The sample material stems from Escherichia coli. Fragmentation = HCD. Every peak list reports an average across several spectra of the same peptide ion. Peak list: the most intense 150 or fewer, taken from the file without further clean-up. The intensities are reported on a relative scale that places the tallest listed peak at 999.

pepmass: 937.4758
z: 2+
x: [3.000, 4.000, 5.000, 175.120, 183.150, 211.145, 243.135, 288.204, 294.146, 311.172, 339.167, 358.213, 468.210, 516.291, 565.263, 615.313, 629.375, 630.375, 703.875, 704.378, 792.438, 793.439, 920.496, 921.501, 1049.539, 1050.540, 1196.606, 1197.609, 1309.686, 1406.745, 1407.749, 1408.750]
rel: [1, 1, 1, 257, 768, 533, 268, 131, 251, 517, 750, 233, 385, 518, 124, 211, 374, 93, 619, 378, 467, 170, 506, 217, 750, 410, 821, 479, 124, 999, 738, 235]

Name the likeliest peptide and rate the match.
  Q[Gln->pyro-Glu]NLEPLFEQYINNLR (0.99)

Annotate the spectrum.
175.120 y1
288.204 y2
516.291 y4
629.375 y5
792.438 y6
920.496 y7
1049.539 y8
1196.606 y9
1309.686 y10
1406.745 y11
703.875 y11++
339.167 b3
468.210 b4
565.263 b5
311.172 a3
183.150 int. PL-CO
211.145 int. PL
243.135 int. LE
358.213 int. PLF
615.313 int. PLFEQ
630.375 y5 isotope
704.378 y11++ isotope
793.439 y6 isotope
921.501 y7 isotope
1050.540 y8 isotope
1197.609 y9 isotope
1407.749 y11 isotope
1408.750 y11 2nd isotope

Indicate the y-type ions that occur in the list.
y1, y2, y4, y5, y6, y7, y8, y9, y10 and y11.

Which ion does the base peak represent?
The ion at m/z 1406.745 is y11, corresponding to the last 11 residues (PLFEQYINNLR), charge 1+.

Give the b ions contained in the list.
b3, b4 and b5.